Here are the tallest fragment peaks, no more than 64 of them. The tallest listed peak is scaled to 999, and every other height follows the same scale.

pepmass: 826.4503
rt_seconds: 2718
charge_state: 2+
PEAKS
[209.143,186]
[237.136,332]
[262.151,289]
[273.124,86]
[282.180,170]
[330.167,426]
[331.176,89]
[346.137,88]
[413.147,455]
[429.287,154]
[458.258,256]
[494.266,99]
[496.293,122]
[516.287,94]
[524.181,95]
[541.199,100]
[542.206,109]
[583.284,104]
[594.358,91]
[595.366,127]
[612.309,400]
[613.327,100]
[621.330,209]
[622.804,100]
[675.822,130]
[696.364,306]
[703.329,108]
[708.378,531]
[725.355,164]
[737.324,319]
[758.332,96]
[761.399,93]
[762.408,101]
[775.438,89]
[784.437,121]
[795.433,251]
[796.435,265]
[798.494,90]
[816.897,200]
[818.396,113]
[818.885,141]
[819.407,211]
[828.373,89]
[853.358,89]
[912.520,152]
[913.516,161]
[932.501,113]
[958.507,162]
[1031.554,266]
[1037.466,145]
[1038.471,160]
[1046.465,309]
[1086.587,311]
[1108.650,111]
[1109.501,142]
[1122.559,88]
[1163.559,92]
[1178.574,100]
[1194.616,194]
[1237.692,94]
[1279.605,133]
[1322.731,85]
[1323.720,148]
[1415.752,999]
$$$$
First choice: HVPGGGSVQIVYKPVD (80%)
Neutral mass: 1650.886 Da
Explained peaks: 330.17 is y3 | 458.26 is y4 | 621.33 is y5 | 1415.75 is y14 | 708.38 is y14(2+) | 237.14 is b2 | 819.41 is b9 | 932.50 is b10 | 1031.55 is b11 | 516.29 is b11(2+) | 1194.62 is b12 | 1322.73 is b13 | 209.14 is a2

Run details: Source organism: Homo sapiens. Experimental condition: material: cerebral cortex; clinical group: Alzheimer disease; extract: sarkosyl-insoluble fraction. The proteins had been digested by trypsin. The mass spectrometer was timsTOF Pro.